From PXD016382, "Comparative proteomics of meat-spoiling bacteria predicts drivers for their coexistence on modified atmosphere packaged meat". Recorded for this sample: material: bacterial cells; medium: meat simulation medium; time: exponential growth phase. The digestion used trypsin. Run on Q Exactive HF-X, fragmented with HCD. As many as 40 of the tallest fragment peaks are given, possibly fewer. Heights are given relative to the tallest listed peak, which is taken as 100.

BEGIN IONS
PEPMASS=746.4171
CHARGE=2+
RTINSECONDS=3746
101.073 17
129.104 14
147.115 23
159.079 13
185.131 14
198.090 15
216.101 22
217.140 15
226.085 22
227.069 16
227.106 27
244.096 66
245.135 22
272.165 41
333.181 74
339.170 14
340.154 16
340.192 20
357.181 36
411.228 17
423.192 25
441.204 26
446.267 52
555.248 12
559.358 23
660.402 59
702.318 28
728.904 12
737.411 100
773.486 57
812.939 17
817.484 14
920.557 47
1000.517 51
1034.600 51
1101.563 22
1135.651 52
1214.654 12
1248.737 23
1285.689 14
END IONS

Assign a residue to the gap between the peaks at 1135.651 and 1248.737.
Taking the difference yields 113.086, in agreement with leucine or isoleucine (L/I), residue mass 113.084.

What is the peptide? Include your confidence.
1. QDLTNFLTIIGEK, 99%

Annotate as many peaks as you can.
ion	m/z
a1+	101.073
y1-H2O+	129.104
y1+	147.115
a2+	216.101
b2-H2O+	226.085
b2-NH3+	227.069
b2+	244.096
y3+	333.181
b3-H2O+	339.170
b3-NH3+	340.154
b3+	357.181
b4-NH3+	441.204
y4+	446.267
b5-NH3+	555.248
y5+	559.358
y6+	660.402
b6-NH3+	702.318
p-H2O++	737.411
y7+	773.486
y8+	920.557
y9+	1034.600
y10+	1135.651
y11+	1248.737

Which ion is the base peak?
m/z 737.411 is labelled p-H2O++, which refers to the whole peptide after loss of water.